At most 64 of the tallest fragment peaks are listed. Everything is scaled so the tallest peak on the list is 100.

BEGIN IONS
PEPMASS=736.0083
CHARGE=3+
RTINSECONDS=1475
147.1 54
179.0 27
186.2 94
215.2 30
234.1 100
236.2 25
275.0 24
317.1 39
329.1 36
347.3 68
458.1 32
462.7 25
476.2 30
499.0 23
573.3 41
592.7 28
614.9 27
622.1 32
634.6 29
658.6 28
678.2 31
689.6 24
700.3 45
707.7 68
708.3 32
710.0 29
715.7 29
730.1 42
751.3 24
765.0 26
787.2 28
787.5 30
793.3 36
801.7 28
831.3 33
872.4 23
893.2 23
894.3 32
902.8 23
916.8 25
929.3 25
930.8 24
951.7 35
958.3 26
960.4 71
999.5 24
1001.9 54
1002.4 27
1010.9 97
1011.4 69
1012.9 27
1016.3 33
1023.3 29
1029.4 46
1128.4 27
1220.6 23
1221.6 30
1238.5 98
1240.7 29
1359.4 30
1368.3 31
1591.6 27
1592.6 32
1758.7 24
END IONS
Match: (cam)-KTSQLTDHSEETNSDELSK, 0.60; alternatively K(cam)TSQLTDHSEETNSDELSK, 0.30
Same sequence; the site is what is uncertain.
Ions assigned (first sequence): {"y(1)+": 147.1, "y(2)+": 234.1, "y(3)+": 347.3, "y(4)+": 476.2, "y(6)+": 678.2, "y(11)+": 1238.5, "y(14)+": 1591.6, "y(16)++": 916.8, "y(17)++": 960.4, "y(18)++": 1010.9, "b(1)+": 186.2, "b(7)+": 831.3, "b(10)++": 592.7, "b(12)++": 707.7, "b(13)++": 765.0, "b(16)++": 930.8, "b(17)+++": 658.6, "y(5)-H2O+": 573.3, "y(11)-H2O+": 1220.6, "y(14)-H2O++": 787.2, "y(18)-NH3++ or y(18)-H2O++": 1002.4, "prec-H2O+++": 730.1, "y(14)+ isotope": 1592.6}

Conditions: Digestion was done with trypsin. Spectra were acquired by HCD fragmentation. Fragment m/z values are accurate only to about 0.5.